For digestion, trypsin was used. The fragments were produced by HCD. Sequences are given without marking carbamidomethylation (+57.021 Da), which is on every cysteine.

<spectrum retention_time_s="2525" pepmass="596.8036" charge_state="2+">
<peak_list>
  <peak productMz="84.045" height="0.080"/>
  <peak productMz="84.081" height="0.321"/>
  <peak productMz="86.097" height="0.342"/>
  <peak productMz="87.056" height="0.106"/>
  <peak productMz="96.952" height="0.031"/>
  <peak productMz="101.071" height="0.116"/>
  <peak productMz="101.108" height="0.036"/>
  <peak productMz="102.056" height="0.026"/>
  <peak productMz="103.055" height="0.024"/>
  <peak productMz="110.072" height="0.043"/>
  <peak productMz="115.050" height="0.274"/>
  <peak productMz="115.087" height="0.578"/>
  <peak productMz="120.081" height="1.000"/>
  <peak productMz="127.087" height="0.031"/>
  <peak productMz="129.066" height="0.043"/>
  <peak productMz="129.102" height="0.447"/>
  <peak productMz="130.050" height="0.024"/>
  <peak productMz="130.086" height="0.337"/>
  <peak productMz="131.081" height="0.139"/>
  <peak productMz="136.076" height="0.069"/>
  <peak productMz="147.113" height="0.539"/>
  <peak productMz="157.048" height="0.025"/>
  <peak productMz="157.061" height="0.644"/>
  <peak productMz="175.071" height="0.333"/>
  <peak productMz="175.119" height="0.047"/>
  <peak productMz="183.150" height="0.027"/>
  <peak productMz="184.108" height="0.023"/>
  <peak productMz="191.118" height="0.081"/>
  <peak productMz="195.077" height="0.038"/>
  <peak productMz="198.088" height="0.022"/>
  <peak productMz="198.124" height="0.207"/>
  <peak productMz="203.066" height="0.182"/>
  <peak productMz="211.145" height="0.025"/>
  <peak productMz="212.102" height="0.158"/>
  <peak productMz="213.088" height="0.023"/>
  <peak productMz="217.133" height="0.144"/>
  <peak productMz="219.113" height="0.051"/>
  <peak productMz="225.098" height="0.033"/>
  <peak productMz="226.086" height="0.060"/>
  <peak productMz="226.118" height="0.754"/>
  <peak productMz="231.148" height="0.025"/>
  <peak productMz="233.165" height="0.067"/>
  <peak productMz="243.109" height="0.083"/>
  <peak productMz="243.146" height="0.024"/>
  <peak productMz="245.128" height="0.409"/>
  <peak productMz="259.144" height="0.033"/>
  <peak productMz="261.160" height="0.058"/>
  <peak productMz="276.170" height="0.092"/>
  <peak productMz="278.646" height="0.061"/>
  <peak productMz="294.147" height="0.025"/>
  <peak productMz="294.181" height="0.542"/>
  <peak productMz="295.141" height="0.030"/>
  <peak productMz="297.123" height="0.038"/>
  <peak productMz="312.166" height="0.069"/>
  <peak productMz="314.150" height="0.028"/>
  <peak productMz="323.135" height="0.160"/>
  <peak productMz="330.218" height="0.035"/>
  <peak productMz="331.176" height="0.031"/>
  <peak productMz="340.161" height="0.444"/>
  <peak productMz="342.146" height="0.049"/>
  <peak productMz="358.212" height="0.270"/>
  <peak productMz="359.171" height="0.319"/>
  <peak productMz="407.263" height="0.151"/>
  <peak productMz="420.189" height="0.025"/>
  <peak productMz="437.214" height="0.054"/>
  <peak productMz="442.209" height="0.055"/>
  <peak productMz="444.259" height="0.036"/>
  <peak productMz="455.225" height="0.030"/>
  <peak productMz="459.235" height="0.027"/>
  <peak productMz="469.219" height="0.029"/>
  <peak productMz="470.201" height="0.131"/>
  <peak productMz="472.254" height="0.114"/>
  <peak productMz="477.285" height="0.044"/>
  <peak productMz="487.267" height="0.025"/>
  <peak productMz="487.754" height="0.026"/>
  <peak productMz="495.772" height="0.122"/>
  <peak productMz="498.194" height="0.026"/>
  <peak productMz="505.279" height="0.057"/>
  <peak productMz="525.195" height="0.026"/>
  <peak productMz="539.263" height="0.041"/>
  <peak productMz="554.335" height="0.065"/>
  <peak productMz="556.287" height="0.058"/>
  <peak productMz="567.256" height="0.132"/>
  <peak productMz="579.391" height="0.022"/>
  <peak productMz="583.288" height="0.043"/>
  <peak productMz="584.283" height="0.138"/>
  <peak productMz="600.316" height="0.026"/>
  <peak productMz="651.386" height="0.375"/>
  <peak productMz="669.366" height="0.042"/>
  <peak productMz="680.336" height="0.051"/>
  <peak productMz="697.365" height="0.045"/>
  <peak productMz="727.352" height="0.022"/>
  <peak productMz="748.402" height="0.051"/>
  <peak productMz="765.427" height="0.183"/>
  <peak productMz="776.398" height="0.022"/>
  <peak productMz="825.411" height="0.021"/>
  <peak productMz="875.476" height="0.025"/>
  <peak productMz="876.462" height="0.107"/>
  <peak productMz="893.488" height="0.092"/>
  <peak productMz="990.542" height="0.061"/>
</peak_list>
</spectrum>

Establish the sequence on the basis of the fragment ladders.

Precursor m/z = 596.8036, charge = 2+, neutral mass = 1191.593 Da.

Reading from the C-terminal end, the y series starts at water plus a proton (19.018):
y1 147.113: +128.095 = K
y2 294.181: +147.068 = F
y3 407.263: +113.082 = L/I
y4 554.335: +147.072 = F
y5 651.386: +97.051 = P
y6 765.427: +114.041 = N
y7 893.488: +128.061 = Q
y8 990.542: +97.054 = P
Remaining mass between the last y ion and MH+: 202.06 = perhaps A + M, or D + S (order unknown)

These singly charged ions give only part of the sequence: {202.06}PQNPFLFK. Read L as L or I.

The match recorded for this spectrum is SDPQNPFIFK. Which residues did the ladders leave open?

202.06: SD, 202.059 by calculation
Peptide mass: 1191.592 Da (calculated).

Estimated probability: 0.99
Peaks accounted for: {"147.113": "y1", "294.181": "y2", "407.263": "y3", "554.335": "y4", "651.386": "y5", "765.427": "y6", "893.488": "y7", "990.542": "y8", "495.772": "y8^2", "203.066": "b2", "129.102": "y1-H2O", "130.086": "y1-NH3", "276.170": "y2-H2O", "748.402": "y6-NH3", "876.462": "y7-NH3", "525.195": "b5-NH3", "175.071": "a2", "340.161": "int(PQN)", "358.212": "int(PFI)", "359.171": "int(NPF)", "437.214": "int(PQNP)", "472.254": "int(NPFI)", "505.279": "int(PFIF)", "584.283": "int(PQNPF)", "697.365": "int(PQNPFI)", "84.045": "imm Q-NH3", "84.081": "imm K-NH3", "86.097": "imm L/I", "87.056": "imm N", "101.071": "imm Q", "101.108": "imm K", "120.081": "imm F"}